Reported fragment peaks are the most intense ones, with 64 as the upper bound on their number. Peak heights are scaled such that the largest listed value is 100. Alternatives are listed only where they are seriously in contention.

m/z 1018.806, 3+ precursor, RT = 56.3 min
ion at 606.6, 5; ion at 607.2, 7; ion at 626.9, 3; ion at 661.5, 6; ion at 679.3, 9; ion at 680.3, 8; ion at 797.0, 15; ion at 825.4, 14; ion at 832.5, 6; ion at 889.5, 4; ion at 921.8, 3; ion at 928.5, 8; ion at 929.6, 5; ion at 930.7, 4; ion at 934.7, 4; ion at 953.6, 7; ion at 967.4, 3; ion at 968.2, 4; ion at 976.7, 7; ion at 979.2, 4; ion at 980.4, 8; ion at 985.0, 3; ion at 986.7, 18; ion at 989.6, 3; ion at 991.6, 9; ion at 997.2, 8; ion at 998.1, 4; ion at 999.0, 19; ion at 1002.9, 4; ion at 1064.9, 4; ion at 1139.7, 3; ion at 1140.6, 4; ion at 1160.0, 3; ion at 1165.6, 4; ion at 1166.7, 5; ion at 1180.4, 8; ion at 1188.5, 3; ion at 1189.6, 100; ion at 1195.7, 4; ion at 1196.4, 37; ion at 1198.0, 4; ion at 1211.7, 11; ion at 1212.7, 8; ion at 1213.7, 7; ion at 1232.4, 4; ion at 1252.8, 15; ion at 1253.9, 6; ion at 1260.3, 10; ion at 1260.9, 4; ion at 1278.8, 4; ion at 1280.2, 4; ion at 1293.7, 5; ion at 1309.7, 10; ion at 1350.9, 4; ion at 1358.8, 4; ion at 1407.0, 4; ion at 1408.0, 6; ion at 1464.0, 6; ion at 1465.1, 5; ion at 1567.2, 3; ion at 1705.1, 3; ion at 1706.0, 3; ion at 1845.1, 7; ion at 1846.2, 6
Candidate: unassigned
Neutral mass: 3053.396 Da

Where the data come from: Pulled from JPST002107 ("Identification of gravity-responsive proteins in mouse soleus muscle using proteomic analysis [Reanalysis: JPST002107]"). The sample is from Mus musculus. Soleus muscle proteins, apparently split into soluble and insoluble fractions, tryptic digestion, LC-MS/MS data-dependent acquisition on LTQ Orbitrap Elite; Mascot search against UniProt, 1% FDR; label-free quantification in Progenesis. Recorded for this sample: strain: C57BL/6J; material: soleus muscle; treatment: hypergravity. The sample was digested using trypsin. The instrument used was LTQ Orbitrap Elite. Expect fragment mass errors of up to 0.5 m/z.